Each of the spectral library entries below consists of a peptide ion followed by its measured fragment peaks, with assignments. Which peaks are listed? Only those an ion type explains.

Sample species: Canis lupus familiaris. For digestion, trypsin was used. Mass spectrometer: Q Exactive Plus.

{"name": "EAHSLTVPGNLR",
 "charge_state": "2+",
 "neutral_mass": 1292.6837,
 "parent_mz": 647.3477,
 "mz": [102.055, 110.072, 175.119, 201.124, 209.104, 338.146, 407.167, 425.176, 520.247, 547.310, 556.320, 621.300, 655.388, 756.436, 869.520, 956.552],
 "rel_int": [124, 999, 182, 58, 77, 292, 160, 95, 66, 80, 454, 62, 147, 383, 282, 501],
 "ann": ["a1", "immonium H", "y1", "int. SL", "int. AH", "b3", "b4-H2O", "b4", "b5-H2O", "y10++", "y5", "b6-H2O", "y6", "y7", "y8", "y9"]}
Estimated probability: 99%